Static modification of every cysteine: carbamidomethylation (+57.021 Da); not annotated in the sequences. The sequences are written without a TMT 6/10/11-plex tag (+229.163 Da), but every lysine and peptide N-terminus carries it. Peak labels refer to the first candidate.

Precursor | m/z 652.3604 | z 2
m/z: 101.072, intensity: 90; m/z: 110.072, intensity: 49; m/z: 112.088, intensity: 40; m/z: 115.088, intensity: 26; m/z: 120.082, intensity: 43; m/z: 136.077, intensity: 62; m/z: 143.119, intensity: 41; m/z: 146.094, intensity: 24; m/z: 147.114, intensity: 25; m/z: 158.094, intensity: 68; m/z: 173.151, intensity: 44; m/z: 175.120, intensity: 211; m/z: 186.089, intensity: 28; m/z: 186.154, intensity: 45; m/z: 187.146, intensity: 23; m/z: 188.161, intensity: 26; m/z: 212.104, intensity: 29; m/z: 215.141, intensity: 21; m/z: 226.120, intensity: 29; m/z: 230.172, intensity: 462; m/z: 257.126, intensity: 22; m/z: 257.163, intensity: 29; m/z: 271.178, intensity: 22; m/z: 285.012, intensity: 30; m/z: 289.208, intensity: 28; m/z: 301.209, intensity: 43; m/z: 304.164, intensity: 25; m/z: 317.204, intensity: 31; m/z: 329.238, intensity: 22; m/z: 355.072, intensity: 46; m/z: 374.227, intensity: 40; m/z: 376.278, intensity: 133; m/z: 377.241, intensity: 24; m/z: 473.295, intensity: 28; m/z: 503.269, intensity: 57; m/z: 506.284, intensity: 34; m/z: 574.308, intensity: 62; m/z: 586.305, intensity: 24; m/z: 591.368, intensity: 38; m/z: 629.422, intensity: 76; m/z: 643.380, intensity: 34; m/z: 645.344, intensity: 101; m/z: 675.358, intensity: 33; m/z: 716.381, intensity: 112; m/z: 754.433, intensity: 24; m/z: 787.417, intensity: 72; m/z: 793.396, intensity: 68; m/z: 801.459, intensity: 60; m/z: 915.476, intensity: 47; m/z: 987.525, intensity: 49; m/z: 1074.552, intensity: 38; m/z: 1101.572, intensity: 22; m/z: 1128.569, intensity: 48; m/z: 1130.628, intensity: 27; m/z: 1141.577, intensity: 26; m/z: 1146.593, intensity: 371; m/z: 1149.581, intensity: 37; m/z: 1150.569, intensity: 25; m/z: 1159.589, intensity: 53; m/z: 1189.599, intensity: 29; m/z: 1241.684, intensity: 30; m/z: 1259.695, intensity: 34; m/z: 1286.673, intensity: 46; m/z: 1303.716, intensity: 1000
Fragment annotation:
p 1303.716
whole tag 230.172
y1 175.120
b6 716.381
b5 645.344
imm(Q) 101.072
b7 787.417
y1-NH3 158.094
b4 574.308
y8 801.459
b3 503.269
y10 987.525
b8 915.476
b2 374.227
imm(R-NH3) 112.088
b1 317.204
a1 289.208
y2-NH3 271.178
Leading candidate: SGQ(deam)AAAAQTLR (confidence 99%)
Chemical formula: C51[13C]4H95N16[15N]O19 | Intensity explained: 56% | Backbone bonds with an ion: 9 of 10 | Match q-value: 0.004 | Source protein: Uncharacterized protein (H16_A0992, Q0KCY6) | Protein positions: 61-71 | Species: Cupriavidus necator | Observed mass: 1302.706 Da | Order not shown by the fragments: T9-L10

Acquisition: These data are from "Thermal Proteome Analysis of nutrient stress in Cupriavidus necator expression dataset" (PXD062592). Organism(s): Cupriavidus necator H16. Sample details: strain: H16; material: cells. Peptides were produced with trypsin as the protease. The instrument in this experiment was Q Exactive. The software merged each recognised isotope cluster into one peak at charge 1.